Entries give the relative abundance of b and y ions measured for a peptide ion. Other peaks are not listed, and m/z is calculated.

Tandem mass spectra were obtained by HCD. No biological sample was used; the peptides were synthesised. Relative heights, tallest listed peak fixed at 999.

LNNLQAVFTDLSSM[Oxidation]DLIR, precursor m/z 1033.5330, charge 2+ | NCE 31
| 175.119 | 300 | y(1),
| 228.134 | 629 | b(2),
| 342.177 | 999 | b(3),
| 401.287 | 290 | y(3),
| 455.261 | 290 | b(4),
| 516.314 | 70 | y(4),
| 583.320 | 110 | b(5),
| 654.357 | 120 | b(6),
| 663.349 | 80 | y(5),
| 750.381 | 150 | y(6),
| 753.425 | 100 | b(7),
| 837.413 | 260 | y(7),
| 950.498 | 280 | y(8),
| 1001.541 | 230 | b(9),
| 1065.525 | 220 | y(9),
| 1166.572 | 490 | y(10),
| 1313.641 | 999 | y(11),
| 1412.709 | 390 | y(12),
| 1483.746 | 490 | y(13),
| 1611.805 | 220 | y(14)

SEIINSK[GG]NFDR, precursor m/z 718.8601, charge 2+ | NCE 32
| 175.119 | 210 | y(1),
| 217.082 | 689 | b(2),
| 290.146 | 60 | y(2),
| 330.166 | 450 | b(3),
| 551.257 | 180 | y(4),
| 554.281 | 90 | y(8)^2+,
| 793.395 | 120 | y(5),
| 880.427 | 390 | y(6),
| 994.470 | 999 | y(7),
| 1107.554 | 649 | y(8)

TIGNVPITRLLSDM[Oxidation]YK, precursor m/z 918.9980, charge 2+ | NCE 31
| 147.113 | 571 | y(1),
| 215.139 | 622 | b(2),
| 272.160 | 194 | b(3),
| 310.176 | 326 | y(2),
| 386.203 | 510 | b(4),
| 457.212 | 336 | y(3),
| 485.272 | 408 | b(5),
| 659.271 | 173 | y(5),
| 676.866 | 285 | y(11)^2+,
| 772.355 | 102 | y(6),
| 811.932 | 377 | y(14)^2+,
| 885.439 | 102 | y(7),
| 1041.540 | 71 | y(8),
| 1142.587 | 133 | y(9),
| 1178.726 | 214 | b(11),
| 1352.724 | 999 | y(11),
| 1380.785 | 357 | b(13),
| 1527.820 | 71 | b(14),
| 1622.857 | 133 | y(14)

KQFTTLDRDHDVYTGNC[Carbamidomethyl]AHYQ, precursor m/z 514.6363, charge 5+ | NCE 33
| 147.076 | 649 | y(1),
| 257.161 | 52 | b(2),
| 310.140 | 195 | y(2),
| 339.637 | 130 | y(5)^2+,
| 404.229 | 52 | b(3),
| 414.879 | 65 | b(10)^3+,
| 447.199 | 234 | y(3),
| 453.221 | 999 | b(11)^3+,
| 486.244 | 402 | b(12)^3+,
| 505.277 | 65 | b(4),
| 518.236 | 272 | y(4),
| 540.599 | 104 | b(13)^3+,
| 553.285 | 52 | b(9)^2+,
| 574.281 | 65 | b(14)^3+,
| 593.288 | 104 | b(15)^3+,
| 606.759 | 104 | y(10)^2+,
| 621.815 | 104 | b(10)^2+,
| 631.303 | 52 | b(16)^3+,
| 678.266 | 169 | y(5),
| 679.328 | 765 | b(11)^2+,
| 728.863 | 571 | b(12)^2+,
| 810.394 | 156 | b(13)^2+,
| 889.429 | 39 | b(15)^2+

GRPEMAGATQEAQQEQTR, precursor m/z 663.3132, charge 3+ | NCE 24
| 175.119 | 154 | y(1),
| 276.167 | 230 | y(2),
| 385.684 | 154 | b(8)^2+,
| 395.196 | 77 | y(6)^2+,
| 404.225 | 307 | y(3),
| 430.715 | 154 | y(7)^2+,
| 436.208 | 384 | b(9)^2+,
| 500.237 | 307 | b(10)^2+,
| 533.268 | 461 | y(4),
| 559.265 | 154 | y(9)^2+,
| 564.759 | 692 | b(11)^2+,
| 600.277 | 538 | b(12)^2+,
| 609.789 | 230 | y(10)^2+,
| 642.303 | 307 | b(6),
| 645.308 | 230 | y(11)^2+,
| 661.326 | 692 | y(5),
| 664.307 | 999 | b(13)^2+,
| 699.324 | 230 | b(7),
| 728.336 | 154 | b(14)^2+,
| 770.361 | 538 | b(8),
| 789.385 | 692 | y(6),
| 792.857 | 154 | b(15)^2+,
| 860.422 | 845 | y(7),
| 871.409 | 384 | b(9),
| 989.465 | 461 | y(8),
| 999.468 | 230 | b(10),
| 1117.523 | 154 | y(9),
| 1199.547 | 154 | b(12),
| 1327.606 | 77 | b(13)

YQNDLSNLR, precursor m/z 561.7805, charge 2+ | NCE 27
| 175.119 | 40 | y(1),
| 288.203 | 30 | y(2),
| 292.129 | 490 | b(2),
| 402.246 | 60 | y(3),
| 406.172 | 40 | b(3),
| 480.249 | 90 | y(8)^2+,
| 489.278 | 250 | y(4),
| 521.199 | 50 | b(4),
| 602.362 | 190 | y(5),
| 717.389 | 170 | y(6),
| 831.432 | 999 | y(7),
| 959.490 | 40 | y(8)